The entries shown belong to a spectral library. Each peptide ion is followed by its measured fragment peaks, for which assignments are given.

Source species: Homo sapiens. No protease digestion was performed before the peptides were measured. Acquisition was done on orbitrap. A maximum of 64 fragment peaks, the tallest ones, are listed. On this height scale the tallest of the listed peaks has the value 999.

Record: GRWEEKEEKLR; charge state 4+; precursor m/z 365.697
• 1098.724: 115
• 1096.672: 251
• 1093.621: 248
• 1049.533: 157
• 1048.588: 283
• 1030.573: 87
• 994.553: 169
• 982.456: 127
• 981.512: 216
• 976.539: 795
• 964.447: 194
• 963.573: 61
• 963.503: 106
• 946.434: 184
• 945.491: 119
• 936.451: 561
• 935.502: 135
• 934.534: 364
• 919.427: 74
• 913.509: 61 <y7-H2O+>
• 862.468: 243
• 845.443: 91
• 834.459: 48
• 833.617: 36
• 817.447: 60
• 811.455: 209
• 807.408: 103
• 793.443: 140
• 783.459: 100
• 775.437: 95
• 724.422: 305
• 674.384: 48 <y5+>
• 655.400: 49
• 611.361: 44
• 529.253: 54 <b4+>
• 432.235: 37
• 425.215: 72
• 319.508: 37
• 288.203: 139 <y2+>
• 284.688: 65
• 264.169: 42 <y4-H2O++>
• 259.123: 58
• 244.141: 42
• 240.135: 36
• 219.135: 36
• 217.082: 40
• 214.130: 64 <b2+>
• 197.104: 60 <b2-NH3+>
• 188.074: 88
• 175.119: 104 <y1+>
• 159.092: 48 <imm W>
• 154.000: 60
• 150.059: 38
• 136.076: 160
• 132.102: 263
• 129.103: 264
• 120.081: 145
• 120.012: 81
• 110.072: 43
• 104.054: 76
• 102.056: 100 <imm E>
• 86.097: 999 <imm L/I>
• 84.082: 173 <imm K-NH3>
• 84.045: 112 <imm E-H2O>
Reliability: 99%

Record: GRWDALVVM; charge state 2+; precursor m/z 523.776
• 943.713: 31
• 897.493: 162 <b8+>
• 869.496: 33 <a8+>
• 811.452: 84
• 798.426: 999 <b7+>
• 796.504: 49
• 785.487: 54
• 770.429: 343 <a7+>
• 768.512: 30
• 699.357: 475 <b6+>
• 697.415: 25
• 683.420: 42
• 673.438: 23
• 672.402: 30
• 671.362: 38 <a6+>
• 655.427: 27
• 637.636: 20
• 617.541: 23
• 586.273: 71 <b5+>
• 570.332: 26
• 515.233: 37 <b4+>
• 452.526: 20
• 414.883: 21
• 396.045: 17
• 390.490: 19
• 385.720: 19
• 350.182: 27 <b6++>
• 264.132: 17
• 263.139: 21
• 262.798: 20
• 253.118: 97
• 249.126: 255 <y2+>
• 235.144: 29
• 221.035: 16
• 208.574: 99
• 207.113: 17
• 201.124: 17
• 189.177: 15
• 187.679: 14
• 187.408: 17
• 185.250: 17
• 169.088: 15
• 166.086: 179
• 154.005: 16
• 152.168: 15
• 150.058: 351 <y1+>
• 143.058: 14
• 136.211: 14
• 136.076: 22
• 134.830: 17
• 133.032: 45
• 124.360: 15
• 122.923: 15
• 122.659: 15
• 120.081: 95
• 104.604: 14
• 104.053: 79 <imm M>
• 94.793: 15
• 93.045: 15
• 91.918: 14
• 90.333: 13
• 86.097: 310 <imm L/I>
• 78.720: 15
• 73.041: 14
Reliability: 99%